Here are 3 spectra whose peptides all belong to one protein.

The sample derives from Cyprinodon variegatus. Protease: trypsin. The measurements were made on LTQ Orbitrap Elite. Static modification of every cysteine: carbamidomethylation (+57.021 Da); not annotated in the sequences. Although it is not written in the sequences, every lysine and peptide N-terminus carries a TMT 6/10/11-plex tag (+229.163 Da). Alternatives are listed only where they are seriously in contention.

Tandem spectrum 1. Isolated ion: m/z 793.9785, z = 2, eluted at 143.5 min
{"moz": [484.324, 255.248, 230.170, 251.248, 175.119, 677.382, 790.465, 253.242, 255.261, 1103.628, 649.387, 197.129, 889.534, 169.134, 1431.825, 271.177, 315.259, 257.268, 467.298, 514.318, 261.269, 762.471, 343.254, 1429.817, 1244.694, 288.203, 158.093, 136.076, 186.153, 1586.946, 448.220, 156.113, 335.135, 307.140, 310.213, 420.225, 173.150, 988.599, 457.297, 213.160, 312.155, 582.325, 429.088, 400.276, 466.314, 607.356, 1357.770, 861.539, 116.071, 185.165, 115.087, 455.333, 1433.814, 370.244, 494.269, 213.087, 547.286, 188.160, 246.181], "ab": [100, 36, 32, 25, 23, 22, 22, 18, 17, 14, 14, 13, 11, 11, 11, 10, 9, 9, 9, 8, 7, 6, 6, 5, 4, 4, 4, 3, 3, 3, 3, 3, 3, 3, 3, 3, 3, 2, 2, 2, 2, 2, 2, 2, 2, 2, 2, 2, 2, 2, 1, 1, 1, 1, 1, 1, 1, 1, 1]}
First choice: LGGGYIVVDPVLR, almost certain, 99%
Fragment annotation:
immonium Y	136.076
y1-NH3	158.093
internal PV-CO	169.134
y1	175.119
internal IV-CO	185.165
internal PV	197.129
internal DP	213.087
internal IV	213.160
whole tag	230.170
y2-NH3	271.177
y2	288.203
internal PVL	310.213
internal VDP	312.155
a1	315.259
internal GGGY	335.135
b1	343.254
y3-NH3	370.244
b2	400.276
b3	457.297
y4-H2O	466.314
y4-NH3	467.298
y4	484.324
b4	514.318
y5-NH3	582.325
a5	649.387
b5	677.382
a6	762.471
b6	790.465
a7	861.539
b7	889.534
b8	988.599
b9	1103.628
y12	1244.694
precursor	1586.946

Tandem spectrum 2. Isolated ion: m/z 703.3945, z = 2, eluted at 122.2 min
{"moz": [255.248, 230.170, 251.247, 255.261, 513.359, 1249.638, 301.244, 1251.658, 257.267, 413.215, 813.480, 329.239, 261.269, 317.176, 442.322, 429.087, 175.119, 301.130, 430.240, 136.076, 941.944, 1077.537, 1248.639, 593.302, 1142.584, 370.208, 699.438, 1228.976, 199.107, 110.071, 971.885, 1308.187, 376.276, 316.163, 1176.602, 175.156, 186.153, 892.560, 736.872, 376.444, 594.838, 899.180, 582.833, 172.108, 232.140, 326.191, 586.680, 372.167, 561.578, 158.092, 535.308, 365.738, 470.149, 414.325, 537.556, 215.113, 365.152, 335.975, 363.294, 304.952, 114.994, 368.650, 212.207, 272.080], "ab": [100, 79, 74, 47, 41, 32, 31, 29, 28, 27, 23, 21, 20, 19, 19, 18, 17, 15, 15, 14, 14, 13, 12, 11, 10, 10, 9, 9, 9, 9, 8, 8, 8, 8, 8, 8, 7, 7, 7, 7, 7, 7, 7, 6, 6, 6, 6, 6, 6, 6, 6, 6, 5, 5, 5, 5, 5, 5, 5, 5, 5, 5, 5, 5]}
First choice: VLAWNYPTGR, almost certain, 99%
Fragment annotation:
immonium Y	136.076
y1-NH3	158.092
y1	175.119
y2-NH3	215.113
whole tag	230.170
y2	232.140
a1	301.244
y3-NH3	316.163
b1	329.239
internal AWN	372.167
y4-NH3	413.215
a2	414.325
y4	430.240
b2	442.322
b3	513.359
y5	593.302
b4	699.438
b5	813.480
y9	1077.537

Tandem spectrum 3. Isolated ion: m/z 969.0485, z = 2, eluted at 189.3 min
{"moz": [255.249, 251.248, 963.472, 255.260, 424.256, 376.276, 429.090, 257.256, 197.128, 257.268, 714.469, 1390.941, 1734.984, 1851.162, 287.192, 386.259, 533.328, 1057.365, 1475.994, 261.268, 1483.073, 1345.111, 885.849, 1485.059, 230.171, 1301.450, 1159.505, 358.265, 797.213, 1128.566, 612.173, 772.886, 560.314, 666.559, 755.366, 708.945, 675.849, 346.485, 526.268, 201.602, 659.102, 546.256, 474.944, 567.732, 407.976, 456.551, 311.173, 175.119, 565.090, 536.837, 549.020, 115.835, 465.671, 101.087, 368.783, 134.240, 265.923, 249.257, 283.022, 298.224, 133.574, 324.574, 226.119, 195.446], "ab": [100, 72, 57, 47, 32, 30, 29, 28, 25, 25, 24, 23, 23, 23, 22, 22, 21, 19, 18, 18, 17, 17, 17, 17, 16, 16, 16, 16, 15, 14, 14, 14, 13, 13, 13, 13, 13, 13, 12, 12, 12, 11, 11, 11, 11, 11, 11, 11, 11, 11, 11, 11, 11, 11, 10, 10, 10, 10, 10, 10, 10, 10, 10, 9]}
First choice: GVFWEDIFPQIK, almost certain, 98%
Fragment annotation:
whole tag	230.171
b1	287.192
a2	358.265
y1	376.276
b2	386.259
b3	533.328
y4	714.469
b6	963.472

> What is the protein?
Amylo-alpha-1, 6-glucosidase, 4-alpha-glucanotransferase a (A0A3Q2DR60).

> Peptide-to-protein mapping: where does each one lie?
VLAWNYPTGR (69-78), LGGGYIVVDPVLR (104-116), GVFWEDIFPQIK (288-299).

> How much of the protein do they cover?
35 of 593 amino acid residues (6%).